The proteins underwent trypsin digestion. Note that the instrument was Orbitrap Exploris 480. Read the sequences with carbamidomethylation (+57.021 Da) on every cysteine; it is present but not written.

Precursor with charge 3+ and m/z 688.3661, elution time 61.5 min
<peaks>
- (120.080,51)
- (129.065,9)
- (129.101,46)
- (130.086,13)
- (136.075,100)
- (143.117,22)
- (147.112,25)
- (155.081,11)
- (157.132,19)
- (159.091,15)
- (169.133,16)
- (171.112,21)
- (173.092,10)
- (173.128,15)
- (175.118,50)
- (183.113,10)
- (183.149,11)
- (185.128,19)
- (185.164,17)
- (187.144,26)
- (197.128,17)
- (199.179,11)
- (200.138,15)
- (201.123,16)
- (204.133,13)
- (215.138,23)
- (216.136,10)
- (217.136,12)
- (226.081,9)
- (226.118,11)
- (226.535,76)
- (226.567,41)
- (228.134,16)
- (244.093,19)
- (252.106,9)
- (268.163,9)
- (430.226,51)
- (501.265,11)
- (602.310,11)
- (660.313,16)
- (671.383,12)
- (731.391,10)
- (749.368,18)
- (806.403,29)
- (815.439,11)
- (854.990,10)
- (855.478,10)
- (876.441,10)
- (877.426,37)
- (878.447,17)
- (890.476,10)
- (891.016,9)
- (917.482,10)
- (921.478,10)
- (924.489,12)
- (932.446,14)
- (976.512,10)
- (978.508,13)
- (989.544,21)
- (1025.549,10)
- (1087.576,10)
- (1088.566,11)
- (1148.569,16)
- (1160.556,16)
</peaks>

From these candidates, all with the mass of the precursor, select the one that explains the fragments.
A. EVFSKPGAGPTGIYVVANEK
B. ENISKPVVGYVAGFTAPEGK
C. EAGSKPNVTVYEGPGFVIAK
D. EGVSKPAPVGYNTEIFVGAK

B - ENISKPVVGYVAGFTAPEGK.

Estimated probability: 99%
Fragment assignments: {"imm(F)": 120.08, "y1-H2O": 129.10, "y1-NH3": 130.09, "imm(Y)": 136.08, "y1": 147.11, "y2": 204.13, "b2-H2O": 226.08, "internal-VAG": 228.13, "b2": 244.09, "y4": 430.23, "y5": 501.27, "y6": 602.31, "b14++": 731.39, "y7": 749.37, "y8": 806.40, "y9": 877.43, "b18-H2O++": 921.48, "y10": 976.51, "b10": 1087.58}